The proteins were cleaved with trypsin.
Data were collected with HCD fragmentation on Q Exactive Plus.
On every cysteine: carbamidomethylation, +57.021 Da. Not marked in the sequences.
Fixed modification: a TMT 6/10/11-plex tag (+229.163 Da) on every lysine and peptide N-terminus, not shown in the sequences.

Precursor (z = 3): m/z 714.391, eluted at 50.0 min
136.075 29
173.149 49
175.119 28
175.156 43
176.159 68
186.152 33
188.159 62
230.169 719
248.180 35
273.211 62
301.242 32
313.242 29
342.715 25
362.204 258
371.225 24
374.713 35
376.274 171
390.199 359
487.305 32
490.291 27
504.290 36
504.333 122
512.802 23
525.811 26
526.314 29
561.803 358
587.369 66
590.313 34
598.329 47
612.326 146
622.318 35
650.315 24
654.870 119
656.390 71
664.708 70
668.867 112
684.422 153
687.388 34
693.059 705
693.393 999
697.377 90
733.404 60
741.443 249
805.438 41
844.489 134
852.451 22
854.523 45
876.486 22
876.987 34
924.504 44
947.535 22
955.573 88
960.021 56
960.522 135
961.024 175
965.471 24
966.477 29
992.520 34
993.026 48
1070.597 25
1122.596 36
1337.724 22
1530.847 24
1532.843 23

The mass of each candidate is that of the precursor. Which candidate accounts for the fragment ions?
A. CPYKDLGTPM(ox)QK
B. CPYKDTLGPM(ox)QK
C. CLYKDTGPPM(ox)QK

Final answer: B, CPYKDTLGPM(ox)QK. Per candidate, the matched b and y ions number 10 for A, 13 for B and 6 for C.

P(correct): 99%
Annotation:
136.075 → immonium Y
230.169 → intact tag
342.715 → y4-CH4SO²⁺
362.204 → a1
374.713 → y4²⁺
376.274 → y1
390.199 → b1
487.305 → y2-NH3
504.290 → b4²⁺
504.333 → y2
561.803 → b5²⁺
587.369 → y3-CH4SO
612.326 → b6²⁺
622.318 → a3
650.315 → b3
668.867 → b7²⁺
684.422 → y4-CH4SO
693.059 → parent-CH4SO³⁺
693.393 → parent-CH4SO³⁺ iso1
697.377 → b8²⁺
733.404 → int. PYKD
741.443 → y5-CH4SO
805.438 → y5
844.489 → y11-CH4SO²⁺
854.523 → y6-CH4SO
876.486 → y11²⁺
876.987 → y11²⁺ iso1
947.535 → int. PYKDTL
955.573 → y7-CH4SO
1070.597 → y8-CH4SO
1122.596 → b5